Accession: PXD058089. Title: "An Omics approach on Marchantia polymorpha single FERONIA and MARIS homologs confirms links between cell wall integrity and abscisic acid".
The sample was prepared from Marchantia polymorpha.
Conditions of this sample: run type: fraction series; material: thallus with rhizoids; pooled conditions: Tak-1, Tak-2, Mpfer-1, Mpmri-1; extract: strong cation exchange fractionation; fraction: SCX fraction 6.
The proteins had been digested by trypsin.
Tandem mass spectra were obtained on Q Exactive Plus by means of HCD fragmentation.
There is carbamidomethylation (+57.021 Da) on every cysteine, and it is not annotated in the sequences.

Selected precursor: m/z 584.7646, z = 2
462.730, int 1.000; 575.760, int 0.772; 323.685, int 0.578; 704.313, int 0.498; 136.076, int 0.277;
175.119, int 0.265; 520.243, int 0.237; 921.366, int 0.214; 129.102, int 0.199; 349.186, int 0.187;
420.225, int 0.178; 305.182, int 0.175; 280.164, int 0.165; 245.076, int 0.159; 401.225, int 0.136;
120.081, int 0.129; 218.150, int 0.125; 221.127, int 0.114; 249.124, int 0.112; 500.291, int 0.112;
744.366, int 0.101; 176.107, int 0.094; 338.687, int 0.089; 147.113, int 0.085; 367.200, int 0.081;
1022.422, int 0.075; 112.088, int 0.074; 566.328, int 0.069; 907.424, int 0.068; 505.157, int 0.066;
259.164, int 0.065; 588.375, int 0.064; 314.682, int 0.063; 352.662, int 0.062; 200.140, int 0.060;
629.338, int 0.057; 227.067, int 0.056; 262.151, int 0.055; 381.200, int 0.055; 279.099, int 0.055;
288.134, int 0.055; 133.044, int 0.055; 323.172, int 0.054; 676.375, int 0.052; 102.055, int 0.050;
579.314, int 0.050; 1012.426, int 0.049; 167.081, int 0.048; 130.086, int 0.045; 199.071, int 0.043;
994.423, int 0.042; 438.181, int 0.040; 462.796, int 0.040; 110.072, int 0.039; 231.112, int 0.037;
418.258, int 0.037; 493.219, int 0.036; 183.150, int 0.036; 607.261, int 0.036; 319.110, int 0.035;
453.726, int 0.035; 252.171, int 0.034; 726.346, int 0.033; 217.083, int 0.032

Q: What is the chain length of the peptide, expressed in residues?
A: A total of 9 residues.

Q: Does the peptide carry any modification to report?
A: No, none.

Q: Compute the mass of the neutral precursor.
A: The expression (m/z − 1.00728) × 2 evaluates to 1167.515 Da.

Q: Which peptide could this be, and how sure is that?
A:
#1 EDYDEVSRR: 99%

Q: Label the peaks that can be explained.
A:
y7++	462.730
prec-H2O++	575.760
y5++	323.685
Imm-Y	136.076
y1	175.119
y8++	520.243
b2	245.076
y3-NH3	401.225
y4-NH3	500.291
y6-NH3	744.366
Imm-R-NH3	112.088
y7-NH3	907.424
b4-H2O	505.157
y4++	259.164
y5-H2O++	314.682
y5-NH3	629.338
b2-H2O	227.067
y6++	381.200
internal DY	279.099
a1	102.055
y7-H2O++	453.726
a2	217.083

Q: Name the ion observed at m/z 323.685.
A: m/z 323.685 is assigned as y5++, that is, the last 5 residues (EVSRR), charge 2+.

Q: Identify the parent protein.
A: Phosphoribosylaminoimidazole-succinocarboxamide synthase, chloroplastic (Mp_4g04390, A0AAF6B6A5), residues 276 to 284; it is shared, with other genes numbering 1.